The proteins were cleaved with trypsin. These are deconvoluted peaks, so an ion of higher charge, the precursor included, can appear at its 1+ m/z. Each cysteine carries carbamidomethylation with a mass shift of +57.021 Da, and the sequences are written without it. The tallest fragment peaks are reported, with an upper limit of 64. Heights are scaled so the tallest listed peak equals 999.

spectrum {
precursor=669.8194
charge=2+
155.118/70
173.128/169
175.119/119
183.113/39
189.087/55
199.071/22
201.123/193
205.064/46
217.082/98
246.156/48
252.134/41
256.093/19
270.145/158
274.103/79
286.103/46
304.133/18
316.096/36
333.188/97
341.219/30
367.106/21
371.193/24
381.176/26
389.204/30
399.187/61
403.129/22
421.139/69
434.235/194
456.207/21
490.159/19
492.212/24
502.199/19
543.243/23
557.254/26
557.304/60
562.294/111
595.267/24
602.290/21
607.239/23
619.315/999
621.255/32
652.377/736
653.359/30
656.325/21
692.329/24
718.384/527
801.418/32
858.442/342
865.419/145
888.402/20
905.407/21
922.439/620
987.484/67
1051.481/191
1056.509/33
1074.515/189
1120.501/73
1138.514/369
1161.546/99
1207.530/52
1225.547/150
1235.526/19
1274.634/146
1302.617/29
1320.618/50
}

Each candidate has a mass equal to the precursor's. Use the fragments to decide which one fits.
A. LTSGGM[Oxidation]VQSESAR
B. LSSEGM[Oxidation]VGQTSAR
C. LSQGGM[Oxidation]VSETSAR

B = LSSEGM[Oxidation]VGQTSAR. Ion types: b and y; matched: 4 for A, 15 for B and 8 for C.

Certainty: confident, 99%
Fragment ions: a2 = 173.128, y1 = 175.119, b2-H2O = 183.113, int. TS = 189.087, int. SE-H2O = 199.071, b2 = 201.123, int. GM[Oxidation] = 205.064, int. SE = 217.082, y2 = 246.156, int. SEG-H2O = 256.093, b3-H2O = 270.145, int. SEG = 274.103, int. GM[Oxidation]V = 304.133, y3 = 333.188, b4-H2O = 399.187, int. SEGM[Oxidation] = 421.139, y4 = 434.235, b5-H2O = 456.207, b6-CH4SO = 557.254, y5 = 562.294, y6-NH3 = 602.290, y6 = 619.315, b6 = 621.255, b7-CH4SO = 656.325, y7 = 718.384, y8-CH4SO = 801.418, y9-CH4SO = 858.442, y8 = 865.419, b9 = 905.407, y9 = 922.439, y10-CH4SO = 987.484, y10 = 1051.481, y11-CH4SO = 1074.515, y11-H2O = 1120.501, y11 = 1138.514, y12-CH4SO = 1161.546, y12-H2O = 1207.530, y12 = 1225.547